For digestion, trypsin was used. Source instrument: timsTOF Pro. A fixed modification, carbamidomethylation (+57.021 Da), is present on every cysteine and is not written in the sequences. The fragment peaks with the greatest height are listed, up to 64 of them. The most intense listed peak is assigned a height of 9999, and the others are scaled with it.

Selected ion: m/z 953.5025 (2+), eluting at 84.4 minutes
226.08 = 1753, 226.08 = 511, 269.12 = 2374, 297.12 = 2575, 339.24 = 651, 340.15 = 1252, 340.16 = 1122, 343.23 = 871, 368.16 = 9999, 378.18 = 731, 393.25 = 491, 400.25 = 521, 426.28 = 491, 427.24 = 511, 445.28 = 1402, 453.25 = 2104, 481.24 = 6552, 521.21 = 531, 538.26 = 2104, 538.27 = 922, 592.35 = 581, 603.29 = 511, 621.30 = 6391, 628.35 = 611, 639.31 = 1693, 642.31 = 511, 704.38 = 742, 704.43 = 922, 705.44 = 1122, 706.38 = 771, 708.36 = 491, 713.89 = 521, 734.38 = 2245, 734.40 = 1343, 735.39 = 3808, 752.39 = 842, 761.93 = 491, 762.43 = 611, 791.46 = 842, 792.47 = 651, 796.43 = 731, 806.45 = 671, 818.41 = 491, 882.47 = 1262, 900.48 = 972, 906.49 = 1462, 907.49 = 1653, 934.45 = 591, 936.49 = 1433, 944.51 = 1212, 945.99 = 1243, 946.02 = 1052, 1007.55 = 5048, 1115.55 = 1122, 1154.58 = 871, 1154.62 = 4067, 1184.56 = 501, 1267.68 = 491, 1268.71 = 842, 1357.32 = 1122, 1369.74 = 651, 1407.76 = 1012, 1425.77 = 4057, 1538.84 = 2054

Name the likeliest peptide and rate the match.
[Gln->pyro-Glu]-QNAAIGTIFTDSIFTPVK
Reliability: almost certain, 99%
Other candidates: none found

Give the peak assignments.
343.23 [y3], 704.43 [y6], 791.46 [y7], 906.49 [y8], 1007.55 [y9], 1154.62 [y10], 1267.68 [y11], 1425.77 [y13], 1538.84 [y14], 226.08 [b2], 297.12 [b3], 368.16 [b4], 481.24 [b5], 538.26 [b6], 639.31 [b7], 752.39 [b8], 1115.55 [b11], 426.28 [y4-H2O], 1407.76 [y13-H2O], 704.38 [y13-H2O(2+)], 796.43 [y15-H2O(2+)], 621.30 [b7-H2O], 734.38 [b8-H2O], 1184.56 [b12-H2O], 269.12 [a3], 453.25 [a5], 944.51 [prec-H2O(2+)], 907.49 [y8 13C]